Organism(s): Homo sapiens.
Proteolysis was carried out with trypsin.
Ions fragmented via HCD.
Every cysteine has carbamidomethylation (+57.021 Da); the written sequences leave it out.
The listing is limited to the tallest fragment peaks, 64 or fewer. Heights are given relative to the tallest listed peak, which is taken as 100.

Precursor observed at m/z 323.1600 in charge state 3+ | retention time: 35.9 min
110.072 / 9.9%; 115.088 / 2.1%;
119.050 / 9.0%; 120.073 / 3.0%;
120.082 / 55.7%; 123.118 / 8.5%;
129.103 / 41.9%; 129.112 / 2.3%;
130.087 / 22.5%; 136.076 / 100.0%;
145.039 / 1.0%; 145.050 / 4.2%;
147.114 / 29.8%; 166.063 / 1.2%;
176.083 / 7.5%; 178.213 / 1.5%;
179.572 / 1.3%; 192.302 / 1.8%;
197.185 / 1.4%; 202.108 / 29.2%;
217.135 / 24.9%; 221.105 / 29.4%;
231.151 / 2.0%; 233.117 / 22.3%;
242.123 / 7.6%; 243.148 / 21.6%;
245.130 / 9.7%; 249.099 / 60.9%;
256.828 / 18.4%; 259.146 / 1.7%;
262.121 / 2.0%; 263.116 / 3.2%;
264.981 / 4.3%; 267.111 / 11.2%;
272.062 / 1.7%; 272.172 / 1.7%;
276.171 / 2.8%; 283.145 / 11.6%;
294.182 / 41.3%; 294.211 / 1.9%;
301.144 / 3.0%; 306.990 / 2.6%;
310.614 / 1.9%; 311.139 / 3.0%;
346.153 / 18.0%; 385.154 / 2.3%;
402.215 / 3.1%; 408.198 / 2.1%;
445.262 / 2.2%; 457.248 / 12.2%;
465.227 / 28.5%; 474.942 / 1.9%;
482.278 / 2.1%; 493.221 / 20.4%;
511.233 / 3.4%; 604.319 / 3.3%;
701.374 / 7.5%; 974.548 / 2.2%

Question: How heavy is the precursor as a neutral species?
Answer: Multiplying (m/z − 1.00728) by 3 gives a neutral mass of 966.458 Da.

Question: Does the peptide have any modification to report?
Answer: Yes, it is modified: deamidation on Q1.

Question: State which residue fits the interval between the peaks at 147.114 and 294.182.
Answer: That is a gap of 147.068, so it matches phenylalanine (F) (residue mass 147.068).

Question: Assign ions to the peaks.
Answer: {"y(1) +K": 147.114, "y(2) +F": 294.182, "y(3) +Y": 457.248, "y(4) +F": 604.319, "y(4)(3+)": 202.108, "y(5) +P": 701.374, "b(2) +Q(+0.98)H": 267.111, "b(4) +PF": 511.233, "y(1)-H2O": 129.103, "y(1)-NH3": 130.087, "y(2)-H2O": 276.171, "b(2)-H2O": 249.099, "b(3)-H2O": 346.153, "b(4)-H2O": 493.221, "internal PF-CO": 217.135, "internal PF": 245.130, "internal FY-CO": 283.145, "internal FY": 311.139, "internal PFY": 408.198, "imm. H": 110.072, "imm. F": 120.082, "imm. Y": 136.076}

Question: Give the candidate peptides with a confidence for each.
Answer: Q(+0.98)HPFYFK 90%